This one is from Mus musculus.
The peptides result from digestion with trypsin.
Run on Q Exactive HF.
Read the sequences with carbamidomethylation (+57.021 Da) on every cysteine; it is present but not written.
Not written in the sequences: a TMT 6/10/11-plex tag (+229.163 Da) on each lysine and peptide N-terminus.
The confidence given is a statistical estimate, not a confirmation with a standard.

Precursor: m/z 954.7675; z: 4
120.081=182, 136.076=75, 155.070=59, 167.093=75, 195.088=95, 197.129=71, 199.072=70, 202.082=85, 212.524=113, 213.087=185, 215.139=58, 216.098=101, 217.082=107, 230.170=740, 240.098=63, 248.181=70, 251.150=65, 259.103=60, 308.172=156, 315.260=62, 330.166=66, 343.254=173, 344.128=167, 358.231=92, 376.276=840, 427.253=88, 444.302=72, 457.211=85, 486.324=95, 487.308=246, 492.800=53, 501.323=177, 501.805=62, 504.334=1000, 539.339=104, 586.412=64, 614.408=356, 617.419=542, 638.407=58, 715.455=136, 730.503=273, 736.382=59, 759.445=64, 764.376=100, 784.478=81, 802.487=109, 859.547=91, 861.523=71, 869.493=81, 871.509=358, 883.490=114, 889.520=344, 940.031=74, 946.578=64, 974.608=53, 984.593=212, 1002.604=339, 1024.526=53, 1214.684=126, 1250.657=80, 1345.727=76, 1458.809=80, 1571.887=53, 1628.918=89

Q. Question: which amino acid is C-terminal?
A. The residue is lysine (K).

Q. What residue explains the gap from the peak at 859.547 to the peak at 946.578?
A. They sit 87.031 apart, and that matches serine (S) (residue mass 87.032).

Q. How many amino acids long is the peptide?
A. Residues: 31.

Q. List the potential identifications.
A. LTGLTSSIPDMILGHLFSQEELSGNSELIQK (99%)

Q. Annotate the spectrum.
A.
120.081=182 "imm(F)", 136.076=75 "?", 155.070=59 "?", 167.093=75 "GH-CO internal", 195.088=95 "GH internal", 197.129=71 "LT-H2O internal", 199.072=70 "SE-H2O internal", 202.082=85 "NS internal", 212.524=113 "?", 213.087=185 "PD internal", 215.139=58 "LT internal", 216.098=101 "SQ internal", 217.082=107 "SE internal", 230.170=740 "intact tag", 240.098=63 "?", 248.181=70 "?", 251.150=65 "HL internal", 259.103=60 "SGN internal", 308.172=156 "LGH internal", 315.260=62 "a1", 330.166=66 "ELS internal", 343.254=173 "b1", 344.128=167 "PDM internal", 358.231=92 "?", 376.276=840 "y1", 427.253=88 "?", 444.302=72 "b2", 457.211=85 "IPDM internal", 486.324=95 "y2-H2O", 487.308=246 "y2-NH3", 492.800=53 "?", 501.323=177 "b3", 501.805=62 "?", 504.334=1000 "y2", 539.339=104 "?", 586.412=64 "a4", 614.408=356 "b4", 617.419=542 "y3", 638.407=58 "?", 715.455=136 "b5", 730.503=273 "y4", 736.382=59 "?", 759.445=64 "?", 764.376=100 "?", 784.478=81 "b6-H2O", 802.487=109 "b6", 859.547=91 "y5", 861.523=71 "a7", 869.493=81 "?", 871.509=358 "b7-H2O", 883.490=114 "b15(2+)", 889.520=344 "b7", 940.031=74 "b16(2+)", 946.578=64 "y6", 974.608=53 "a8", 984.593=212 "b8-H2O", 1002.604=339 "b8", 1024.526=53 "?", 1214.684=126 "b10", 1250.657=80 "?", 1345.727=76 "b11", 1458.809=80 "b12", 1571.887=53 "b13", 1628.918=89 "b14"

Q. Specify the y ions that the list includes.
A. y1, y2, y3, y4, y5 and y6.

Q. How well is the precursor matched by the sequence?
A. Calculated m/z 954.7681 implies an error of -0.6 ppm.

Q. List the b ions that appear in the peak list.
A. b1, b2, b3, b4, b5, b6, b7, b8, b10, b11, b12, b13, b14, b15 and b16.

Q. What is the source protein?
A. Protein NDRG2 (Ndrg2, Q9QYG0), residues 186 to 216.